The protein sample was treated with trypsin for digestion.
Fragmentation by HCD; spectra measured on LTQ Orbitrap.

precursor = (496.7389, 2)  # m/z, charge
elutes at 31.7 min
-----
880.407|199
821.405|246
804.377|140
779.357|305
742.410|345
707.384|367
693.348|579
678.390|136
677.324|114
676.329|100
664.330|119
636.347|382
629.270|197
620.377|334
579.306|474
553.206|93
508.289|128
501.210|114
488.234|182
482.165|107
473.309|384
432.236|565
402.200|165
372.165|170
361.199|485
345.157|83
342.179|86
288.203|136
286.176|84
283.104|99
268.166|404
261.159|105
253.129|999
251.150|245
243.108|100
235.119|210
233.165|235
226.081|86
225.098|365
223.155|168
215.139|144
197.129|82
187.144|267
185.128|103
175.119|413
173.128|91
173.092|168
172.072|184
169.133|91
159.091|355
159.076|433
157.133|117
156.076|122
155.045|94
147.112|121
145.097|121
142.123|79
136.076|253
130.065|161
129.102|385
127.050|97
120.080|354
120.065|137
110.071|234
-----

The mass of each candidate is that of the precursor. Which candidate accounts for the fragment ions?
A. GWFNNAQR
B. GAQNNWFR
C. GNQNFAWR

Result: C, GNQNFAWR. How many b and y ions does each candidate match? 1 for A, 1 for B and 7 for C.

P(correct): 99%
Peak assignments: 120.080 = imm. F, 155.045 = b2-17, 159.091 = imm. W, 172.072 = b2, 175.119 = y1, 283.104 = b3-17, 361.199 = y2, 432.236 = y3, 579.306 = y4, 693.348 = y5, 804.377 = y6-17, 821.405 = y6